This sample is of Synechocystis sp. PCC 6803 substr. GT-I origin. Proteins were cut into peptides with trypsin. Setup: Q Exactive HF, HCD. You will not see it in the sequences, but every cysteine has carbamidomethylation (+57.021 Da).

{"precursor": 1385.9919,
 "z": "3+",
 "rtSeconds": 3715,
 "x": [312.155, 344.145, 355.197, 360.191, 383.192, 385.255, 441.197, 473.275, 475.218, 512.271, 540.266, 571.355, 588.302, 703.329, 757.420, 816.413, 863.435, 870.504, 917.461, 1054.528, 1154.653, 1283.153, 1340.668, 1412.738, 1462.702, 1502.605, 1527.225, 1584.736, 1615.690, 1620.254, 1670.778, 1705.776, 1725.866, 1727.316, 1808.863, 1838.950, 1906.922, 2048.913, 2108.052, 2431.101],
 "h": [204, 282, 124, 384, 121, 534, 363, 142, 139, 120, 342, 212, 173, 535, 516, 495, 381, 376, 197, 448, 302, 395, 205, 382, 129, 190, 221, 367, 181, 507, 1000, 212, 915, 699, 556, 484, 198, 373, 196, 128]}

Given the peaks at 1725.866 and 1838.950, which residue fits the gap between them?
Observed difference: 113.084. Matching residue: leucine or isoleucine (L/I). Residue mass: 113.084.

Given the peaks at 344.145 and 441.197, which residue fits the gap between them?
The interval measures 97.052 and matches proline (P), residue mass 97.053.

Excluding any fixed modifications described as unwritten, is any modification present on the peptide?
No reportable modification.

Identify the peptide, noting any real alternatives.
DLDPVYLTADEEDDMRVAPGDIPTDEEGNIIGESVPIR
P(correct): 0.99

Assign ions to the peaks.
* 312.16 = int. DPV
* 344.15 = b3
* 360.19 = int. PVY
* 383.19 = int. PGDI
* 385.26 = y3
* 441.20 = b4
* 473.28 = int. PVYL
* 475.22 = int. DPVY
* 512.27 = a5
* 540.27 = b5
* 571.36 = y5
* 703.33 = b6
* 757.42 = y7
* 816.41 = b7
* 863.44 = y16 2+
* 870.50 = y8
* 917.46 = b8
* 1054.53 = y20 2+
* 1154.65 = y11
* 1283.15 = y24 2+
* 1340.67 = y25 2+
* 1412.74 = y13
* 1462.70 = y27 2+
* 1527.23 = y28 2+
* 1584.74 = y29 2+
* 1620.25 = y30 2+
* 1670.78 = y31 2+
* 1725.87 = y16
* 1727.32 = y32 2+
* 1808.86 = y33 2+
* 1838.95 = y17
* 1906.92 = y35 2+
* 2048.91 = b18
* 2108.05 = y20
* 2431.10 = b22